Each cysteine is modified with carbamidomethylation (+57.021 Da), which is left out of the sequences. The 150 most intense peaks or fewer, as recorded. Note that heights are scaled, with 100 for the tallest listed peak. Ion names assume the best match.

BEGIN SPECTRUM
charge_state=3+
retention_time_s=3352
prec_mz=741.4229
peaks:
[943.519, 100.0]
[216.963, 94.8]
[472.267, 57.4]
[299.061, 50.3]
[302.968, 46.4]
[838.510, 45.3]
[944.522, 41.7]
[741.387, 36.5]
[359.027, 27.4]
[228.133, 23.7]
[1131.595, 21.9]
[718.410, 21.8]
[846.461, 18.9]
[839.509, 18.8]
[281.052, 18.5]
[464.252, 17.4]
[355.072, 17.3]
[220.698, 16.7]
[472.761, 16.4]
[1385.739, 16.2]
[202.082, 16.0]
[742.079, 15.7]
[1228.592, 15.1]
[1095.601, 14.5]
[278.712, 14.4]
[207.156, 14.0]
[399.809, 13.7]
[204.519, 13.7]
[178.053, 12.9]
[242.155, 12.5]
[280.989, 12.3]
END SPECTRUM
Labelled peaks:
y7 718.410
y8 846.461
y9 943.519
y9^2+ 472.267
y11 1131.595
b3 228.133
b8 838.510
b8 isotope 839.509
y9 isotope 944.522
Peptide: VGALQQKIPGVSTPQTLAGTQK
Est. probability: 90%
Formula: C97H168N28O31
Calculated monoisotopic mass: 2221.2430 Da
Precursor error: +1.7 ppm
Matched intensity: 41%
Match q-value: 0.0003
From protein: MAX gene-associated protein (MGA, Q8IWI9)
Location: 1546-1567
Protein's organism: Homo sapiens
Measured neutral mass: 2221.247 Da

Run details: The sample under study is from Homo sapiens. Conditions of this sample: strain: HEK293; material: cells; extract: FLAG immunoprecipitation. The proteins had been digested by trypsin. Spectra were acquired by HCD fragmentation; the instrument was Q Exactive HF.